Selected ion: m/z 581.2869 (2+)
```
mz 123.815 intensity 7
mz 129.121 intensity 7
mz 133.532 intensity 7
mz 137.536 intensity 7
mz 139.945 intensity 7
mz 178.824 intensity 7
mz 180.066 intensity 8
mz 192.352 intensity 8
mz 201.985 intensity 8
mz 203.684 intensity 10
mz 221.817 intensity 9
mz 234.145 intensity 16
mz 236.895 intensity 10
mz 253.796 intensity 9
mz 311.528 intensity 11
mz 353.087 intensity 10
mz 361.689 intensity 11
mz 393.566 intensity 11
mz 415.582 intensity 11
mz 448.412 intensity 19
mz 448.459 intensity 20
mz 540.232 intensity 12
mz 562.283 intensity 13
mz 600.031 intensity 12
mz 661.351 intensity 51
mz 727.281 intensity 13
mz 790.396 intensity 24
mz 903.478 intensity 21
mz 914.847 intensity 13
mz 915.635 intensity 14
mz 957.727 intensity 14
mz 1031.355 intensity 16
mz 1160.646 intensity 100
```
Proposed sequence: EEIEVNDVSK (almost certain, 99%)
Formula: C48H80N12O21 | Theoretical neutral mass: 1160.5561 Da | Intensity explained: 24% | Bond coverage: 5 of 9 | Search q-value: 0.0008
Annotation:
ion	m/z
y2	234.15
y5	562.28
y6	661.35
y7	790.40
y8	903.48

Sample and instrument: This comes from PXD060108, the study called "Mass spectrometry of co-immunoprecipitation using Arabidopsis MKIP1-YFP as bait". The sample was obtained from Arabidopsis thaliana. Conditions of this sample: strain: Col-0; extract: anti-YFP co-immunoprecipitate. Digestion enzyme: trypsin. Data acquired on Q Exactive. Fragments with a clear isotope pattern were recalculated as singly charged ions.